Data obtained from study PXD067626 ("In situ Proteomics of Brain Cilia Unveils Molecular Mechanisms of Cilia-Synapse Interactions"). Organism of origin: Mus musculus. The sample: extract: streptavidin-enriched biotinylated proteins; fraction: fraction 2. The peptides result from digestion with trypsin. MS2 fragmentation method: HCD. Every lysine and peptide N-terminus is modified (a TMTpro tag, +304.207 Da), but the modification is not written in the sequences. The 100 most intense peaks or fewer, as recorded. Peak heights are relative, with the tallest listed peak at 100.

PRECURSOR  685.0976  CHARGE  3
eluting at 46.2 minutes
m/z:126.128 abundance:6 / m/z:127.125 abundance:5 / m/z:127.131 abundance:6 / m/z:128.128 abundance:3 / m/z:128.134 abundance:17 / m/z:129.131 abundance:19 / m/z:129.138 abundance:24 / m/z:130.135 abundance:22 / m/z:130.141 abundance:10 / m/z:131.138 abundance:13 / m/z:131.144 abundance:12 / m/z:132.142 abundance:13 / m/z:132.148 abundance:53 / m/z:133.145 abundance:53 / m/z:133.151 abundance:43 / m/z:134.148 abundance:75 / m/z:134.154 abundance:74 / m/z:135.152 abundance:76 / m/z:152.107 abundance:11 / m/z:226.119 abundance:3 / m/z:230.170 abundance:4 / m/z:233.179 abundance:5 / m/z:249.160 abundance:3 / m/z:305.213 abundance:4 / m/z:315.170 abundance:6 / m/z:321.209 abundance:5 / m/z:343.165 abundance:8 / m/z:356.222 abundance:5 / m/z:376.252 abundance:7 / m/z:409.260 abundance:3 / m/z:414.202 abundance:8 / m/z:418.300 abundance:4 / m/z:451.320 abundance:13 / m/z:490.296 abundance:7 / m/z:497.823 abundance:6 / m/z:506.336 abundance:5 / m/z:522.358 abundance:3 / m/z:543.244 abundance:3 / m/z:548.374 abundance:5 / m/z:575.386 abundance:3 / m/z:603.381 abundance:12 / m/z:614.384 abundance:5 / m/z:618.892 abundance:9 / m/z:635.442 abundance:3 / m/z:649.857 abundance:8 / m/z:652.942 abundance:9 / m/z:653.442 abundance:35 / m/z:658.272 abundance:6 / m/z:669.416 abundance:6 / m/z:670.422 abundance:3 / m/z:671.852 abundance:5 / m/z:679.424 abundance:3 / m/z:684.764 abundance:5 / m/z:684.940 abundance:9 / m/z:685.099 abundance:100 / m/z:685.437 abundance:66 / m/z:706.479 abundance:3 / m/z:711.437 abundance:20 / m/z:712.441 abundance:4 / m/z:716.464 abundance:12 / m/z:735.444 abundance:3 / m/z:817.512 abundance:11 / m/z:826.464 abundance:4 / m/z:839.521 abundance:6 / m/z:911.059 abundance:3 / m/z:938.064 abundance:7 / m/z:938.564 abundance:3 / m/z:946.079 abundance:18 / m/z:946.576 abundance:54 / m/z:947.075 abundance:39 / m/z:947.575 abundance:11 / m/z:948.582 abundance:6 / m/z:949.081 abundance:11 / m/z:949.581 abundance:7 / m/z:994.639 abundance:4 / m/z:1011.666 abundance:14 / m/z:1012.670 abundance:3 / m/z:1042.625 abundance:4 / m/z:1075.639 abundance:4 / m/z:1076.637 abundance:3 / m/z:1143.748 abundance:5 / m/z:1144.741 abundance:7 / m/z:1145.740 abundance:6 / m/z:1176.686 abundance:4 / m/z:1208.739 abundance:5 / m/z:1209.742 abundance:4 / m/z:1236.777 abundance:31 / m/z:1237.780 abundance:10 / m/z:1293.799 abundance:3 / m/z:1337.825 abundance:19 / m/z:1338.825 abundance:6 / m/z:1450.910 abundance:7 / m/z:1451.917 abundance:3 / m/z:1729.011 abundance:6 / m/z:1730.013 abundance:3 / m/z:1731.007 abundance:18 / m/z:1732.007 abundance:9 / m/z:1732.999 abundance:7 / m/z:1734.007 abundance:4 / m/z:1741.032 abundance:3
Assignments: 126.128: reporter ion, 127.125: reporter ion, 127.131: reporter ion, 128.128: reporter ion, 128.134: reporter ion, 129.131: reporter ion, 129.138: reporter ion, 130.135: reporter ion, 130.141: reporter ion, 131.138: reporter ion, 131.144: reporter ion, 132.142: reporter ion, 132.148: reporter ion, 133.145: reporter ion, 133.151: reporter ion, 134.148: reporter ion, 134.154: reporter ion, 135.152: reporter ion, 305.213: whole tag, 376.252: b1, 451.320: y1, 490.296: b2, 497.823: y6-NH3²⁺, 506.336: y6²⁺, 548.374: y2, 575.386: a3, 603.381: b3, 618.892: y8²⁺, 669.416: y9²⁺, 679.424: prec-NH3³⁺, 685.099: prec³⁺, 685.437: prec³⁺ M+1, 716.464: b4, 817.512: b5, 839.521: y12²⁺, 994.639: y6-NH3, 1011.666: y6, 1012.670: y6 M+1, 1042.625: b7, 1236.777: y8, 1237.780: y8 M+1, 1337.825: y9, 1338.825: y9 M+1, 1450.910: y10, 1451.917: y10 M+1
Best match: ANLITPQPPIRPK
Estimated confidence: high, 99%
Competing matches: -
Modified residues: only the fixed ones | Formula: C82[13C]14H163N21[15N]4O23 | Precursor error: +0.2 ppm | Intensity explained: 67% | Bonds covered: 8 of 12 | Protein match: Phosphatidylinositol polyphosphate 5-phosphatase type IV (Inpp5e, Q9JII1) | Position in protein: 71-83 | Protein's organism: Mus musculus | Neutral mass: 2052.271 Da | Order not fixed by the main ion series: P6-Q7, P8-R11